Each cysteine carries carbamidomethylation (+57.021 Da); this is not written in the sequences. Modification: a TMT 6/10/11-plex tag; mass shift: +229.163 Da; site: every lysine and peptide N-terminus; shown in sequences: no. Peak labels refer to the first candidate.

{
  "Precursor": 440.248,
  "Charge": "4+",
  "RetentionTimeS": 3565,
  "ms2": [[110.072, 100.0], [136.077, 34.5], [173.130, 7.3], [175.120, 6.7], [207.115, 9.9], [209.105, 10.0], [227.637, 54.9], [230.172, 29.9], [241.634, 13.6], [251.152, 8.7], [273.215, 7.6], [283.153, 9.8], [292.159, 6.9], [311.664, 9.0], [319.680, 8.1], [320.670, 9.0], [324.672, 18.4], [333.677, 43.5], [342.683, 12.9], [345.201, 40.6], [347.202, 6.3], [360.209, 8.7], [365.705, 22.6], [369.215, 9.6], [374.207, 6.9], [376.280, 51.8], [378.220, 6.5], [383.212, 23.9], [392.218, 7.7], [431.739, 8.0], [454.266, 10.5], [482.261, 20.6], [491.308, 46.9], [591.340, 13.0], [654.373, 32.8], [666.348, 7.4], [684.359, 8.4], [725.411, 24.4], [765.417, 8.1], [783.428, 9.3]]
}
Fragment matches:
  376.280 y1
  491.308 y2
  654.373 y3
  725.411 y4
  431.739 y5(2+)
  345.201 b1
  482.261 b2
  241.634 b2(2+)
  292.159 b3(2+)
  684.359 b4
  342.683 b4(2+)
  783.428 b5
  392.218 b5(2+)
  283.153 b3-H2O(2+)
  666.348 b4-H2O
  333.677 b4-H2O(2+)
  765.417 b5-H2O
  383.212 b5-H2O(2+)
  454.266 a2
  209.105 internal-HA
  251.152 internal-LH
  110.072 immonium H
  136.077 immonium Y
  230.172 intact tag
Candidate peptides:
1. DHTTVLHAYDK | 99%
Modified residues: only the fixed ones; Molecular formula: C73[13C]8H126N18[15N]2O23; Explained intensity: 74%; Protein: Chromosomal replication initiator protein DnaA (dnaA, B8FXW6); Protein's organism: Desulfitobacterium hafniense; Measured neutral mass: 1756.963 Da; Order taken from the database: none

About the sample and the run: organism=Desulfitobacterium hafniense DCB-2. Sample conditions: strain: DCB-2; material: cells; extract: OFF-Gel peptide fraction; fraction: 07. Enzyme: trypsin. Setup: Orbitrap Fusion Lumos, HCD.